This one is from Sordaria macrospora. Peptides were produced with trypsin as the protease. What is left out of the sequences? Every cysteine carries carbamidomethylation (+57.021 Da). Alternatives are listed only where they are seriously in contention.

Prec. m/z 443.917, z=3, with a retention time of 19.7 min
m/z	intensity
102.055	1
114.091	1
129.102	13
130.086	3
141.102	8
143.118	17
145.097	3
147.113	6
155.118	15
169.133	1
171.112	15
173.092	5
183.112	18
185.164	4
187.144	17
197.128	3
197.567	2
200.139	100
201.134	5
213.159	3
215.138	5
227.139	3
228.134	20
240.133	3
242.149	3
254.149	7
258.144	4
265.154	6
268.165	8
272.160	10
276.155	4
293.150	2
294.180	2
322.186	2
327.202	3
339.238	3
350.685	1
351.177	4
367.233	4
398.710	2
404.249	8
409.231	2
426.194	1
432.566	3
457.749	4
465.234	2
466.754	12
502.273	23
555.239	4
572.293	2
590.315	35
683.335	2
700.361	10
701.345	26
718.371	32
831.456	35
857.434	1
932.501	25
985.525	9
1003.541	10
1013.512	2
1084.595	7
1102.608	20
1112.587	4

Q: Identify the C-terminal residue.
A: Lysine, written K.

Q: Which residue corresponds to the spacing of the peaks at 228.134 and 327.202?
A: The residue matching the gap of 99.068 is valine (V), residue mass 99.068.

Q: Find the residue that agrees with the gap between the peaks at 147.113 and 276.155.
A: The peaks are 129.042 apart, matching glutamate (E) with residue mass 129.043.

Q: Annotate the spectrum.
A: y1 +K = 147.113, y2 +E = 276.155, y3 +K = 404.249, y5 +GE = 590.315, y6 +Q = 718.371, y7 +I = 831.456, y8 +T = 932.501, y8++ = 466.754, y9 +A = 1003.541, y9++ = 502.273, y10 +V = 1102.608, b2 +NI = 228.134, b3 +V = 327.202, y1-H2O = 129.102, y1-NH3 = 130.086, y2-H2O = 258.144, y6-H2O = 700.361, y6-NH3 = 701.345, y6-H2O++ = 350.685, y6-NH3++ = 351.177, y8-H2O++ = 457.749, y9-H2O = 985.525, y10-H2O = 1084.595, a2 = 200.139, int. VA-CO = 143.118, int. AT-CO = 145.097, int. VA = 171.112, int. AT = 173.092, int. IV-CO = 185.164, int. TI-CO = 187.144, int. TI-H2O = 197.128, int. IV = 213.159, int. TI = 215.138, int. IQ = 242.149, int. VAT-H2O = 254.149, int. VAT = 272.160, Imm-E = 102.055

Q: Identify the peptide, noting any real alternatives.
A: NIVATIQGEKEK (confidence 99%)

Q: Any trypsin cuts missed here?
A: Number missed: 1, directly after K10.

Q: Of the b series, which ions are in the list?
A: b2 and b3.

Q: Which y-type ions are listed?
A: y1, y2, y3, y5, y6, y7, y8, y9 and y10.

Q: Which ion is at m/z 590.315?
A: m/z 590.315 is y5: the last 5 residues (GEKEK), charge 1+.